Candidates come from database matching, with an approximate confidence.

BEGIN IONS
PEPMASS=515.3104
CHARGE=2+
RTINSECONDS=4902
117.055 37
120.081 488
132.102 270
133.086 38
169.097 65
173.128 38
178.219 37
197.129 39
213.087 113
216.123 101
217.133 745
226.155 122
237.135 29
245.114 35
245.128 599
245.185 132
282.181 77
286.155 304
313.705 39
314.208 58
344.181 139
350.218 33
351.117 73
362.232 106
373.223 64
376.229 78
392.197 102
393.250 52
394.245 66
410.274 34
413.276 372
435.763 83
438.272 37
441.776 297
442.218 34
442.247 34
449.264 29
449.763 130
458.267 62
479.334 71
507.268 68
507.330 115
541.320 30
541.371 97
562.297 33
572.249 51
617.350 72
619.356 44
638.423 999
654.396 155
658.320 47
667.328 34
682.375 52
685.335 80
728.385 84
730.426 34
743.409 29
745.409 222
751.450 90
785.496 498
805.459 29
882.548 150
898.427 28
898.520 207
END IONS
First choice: FPFPKPALI (prob. 99%)
PTMs: none; Chemical formula: C54H80N10O10; Calculated mass: 1028.6059 Da; Bond coverage: 7 of 8; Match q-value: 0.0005; Precursor neutral mass: 1028.606 Da
Fragment assignments: y6 at 638.423, a2 at 217.133, b2 at 245.128, y7 at 785.496, immonium F at 120.081, y4 at 413.276, y8(2+) at 441.776, y1 at 132.102, b8 at 898.520, y8 at 882.548, y2 at 245.185, b8(2+) at 449.763, int. PK at 226.155, int. PKPAL at 507.330, b3 at 392.197, y5 at 541.371, int. PAL at 282.181, b5 at 617.350, int. PKPA at 394.245, int. PA at 169.097, int. FPK at 373.223, y7(2+) at 393.250, int. KPAL at 410.274

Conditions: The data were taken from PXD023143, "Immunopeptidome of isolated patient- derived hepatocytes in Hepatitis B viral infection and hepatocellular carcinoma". In terms of species, the sample is from Homo sapiens. Experimental condition: extract: HLA-I bound peptides (immunoprecipitation). Measurement was carried out with no protease digestion. The measurements used Orbitrap Fusion Lumos as the mass spectrometer and HCD for fragmentation.